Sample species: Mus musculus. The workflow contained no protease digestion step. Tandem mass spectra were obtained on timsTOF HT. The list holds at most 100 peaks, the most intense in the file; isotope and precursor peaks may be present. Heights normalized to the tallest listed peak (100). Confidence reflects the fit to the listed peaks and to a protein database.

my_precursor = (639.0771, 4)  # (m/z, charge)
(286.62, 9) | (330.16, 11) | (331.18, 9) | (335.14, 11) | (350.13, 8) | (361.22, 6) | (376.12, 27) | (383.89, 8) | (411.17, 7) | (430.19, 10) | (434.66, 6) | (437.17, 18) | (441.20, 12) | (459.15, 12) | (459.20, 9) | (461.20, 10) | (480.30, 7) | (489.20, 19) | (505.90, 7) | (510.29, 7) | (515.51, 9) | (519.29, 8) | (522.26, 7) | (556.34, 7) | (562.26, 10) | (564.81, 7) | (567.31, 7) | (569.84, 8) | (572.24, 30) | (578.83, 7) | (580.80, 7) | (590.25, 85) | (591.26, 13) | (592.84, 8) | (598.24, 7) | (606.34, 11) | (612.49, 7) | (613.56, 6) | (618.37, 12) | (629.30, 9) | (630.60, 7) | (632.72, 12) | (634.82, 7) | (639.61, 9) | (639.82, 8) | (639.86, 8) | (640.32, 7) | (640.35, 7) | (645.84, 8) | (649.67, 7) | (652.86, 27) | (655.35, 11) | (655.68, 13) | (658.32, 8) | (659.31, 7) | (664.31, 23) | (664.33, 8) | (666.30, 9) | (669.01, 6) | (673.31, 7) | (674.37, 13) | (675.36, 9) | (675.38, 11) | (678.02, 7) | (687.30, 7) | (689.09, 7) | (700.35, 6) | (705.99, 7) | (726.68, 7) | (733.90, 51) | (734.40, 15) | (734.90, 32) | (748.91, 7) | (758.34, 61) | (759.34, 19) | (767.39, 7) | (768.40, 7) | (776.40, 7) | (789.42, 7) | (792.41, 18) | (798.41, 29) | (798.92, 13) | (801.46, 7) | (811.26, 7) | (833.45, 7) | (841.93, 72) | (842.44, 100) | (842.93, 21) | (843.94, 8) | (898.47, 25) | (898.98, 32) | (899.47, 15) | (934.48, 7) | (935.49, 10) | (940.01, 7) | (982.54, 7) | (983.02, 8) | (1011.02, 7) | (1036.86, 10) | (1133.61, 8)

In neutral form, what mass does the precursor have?
It comes to 2552.279 Da, via (m/z − 1.00728) × 4.

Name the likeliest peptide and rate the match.
  MEDLTPALSEYGINVKKPHYFT | very high, 99%

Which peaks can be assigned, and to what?
  350.13 int. EYG
  376.12 b3
  430.19 y3
  437.17 int. SEYG
  489.20 b4
  510.29 y8^2
  567.31 y9^2
  572.24 b5-18
  590.25 b5
  591.26 b5+i
  634.82 parent-17^4
  655.35 y17^3
  655.68 y17^3+i
  659.31 a6
  664.31 y5
  687.30 b6
  733.90 y12^2
  734.40 y12^2+i
  758.34 b7
  759.34 b7+i
  789.42 y13-18^2
  792.41 y6
  798.41 y13^2
  798.92 y13^2+i
  841.93 y14^2
  842.44 y14^2+i
  842.93 y14^2+2i
  898.47 y15^2
  898.98 y15^2+i
  899.47 y15^2+2i
  1133.61 y9

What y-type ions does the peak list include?
y3, y5, y6, y8, y9, y12, y13, y14, y15 and y17.

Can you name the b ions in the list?
b3, b4, b5, b6 and b7.

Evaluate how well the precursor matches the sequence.
Against the calculated m/z of 639.0728, the error is +6.7 ppm.